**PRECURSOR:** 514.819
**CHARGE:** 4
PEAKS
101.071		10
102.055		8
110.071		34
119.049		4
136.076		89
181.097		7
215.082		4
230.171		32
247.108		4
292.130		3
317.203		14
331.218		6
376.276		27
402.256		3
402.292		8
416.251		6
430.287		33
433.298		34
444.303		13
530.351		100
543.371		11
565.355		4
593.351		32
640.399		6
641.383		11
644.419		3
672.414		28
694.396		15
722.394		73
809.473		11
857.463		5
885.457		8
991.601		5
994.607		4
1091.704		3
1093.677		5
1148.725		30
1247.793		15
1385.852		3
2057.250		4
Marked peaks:
y1 376.276
y5 1091.704
y6 1148.725
y7 1247.793
b1 331.218
b2 444.303
b3 543.371
b4 672.414
b5 809.473
a4 644.419
immonium E 102.055
immonium H 110.071
tag ion 230.171
Peptide matches: {"[TMT6plex]-TLVEHVGMK[TMT6plex]NLK[TMT6plex]": "99%"}
Formula: C84[13C]12H165N20[15N]3O23S
Explained intensity: 31%
Bond coverage: 8 of 11
Organism: Homo sapiens
Observed mass: 2055.247 Da

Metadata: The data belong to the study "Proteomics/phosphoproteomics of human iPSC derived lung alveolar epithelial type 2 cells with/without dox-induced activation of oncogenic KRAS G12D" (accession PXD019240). Sample origin: Homo sapiens. Experimental condition: strain: iPSC line with NKX2-1 GFP and SFTPC tdTomato reporters; material: iPSC-derived alveolar epithelial type 2 cells; genotype: doxycycline-inducible KRAS G12D in AAVS1; extract: whole proteome; tmt mix: doxycycline vs vehicle. Enzyme: trypsin. The measurements were made on Q Exactive HF-X. Fragment m/z values are singly charged equivalents where a charge could be assigned, and as recorded otherwise.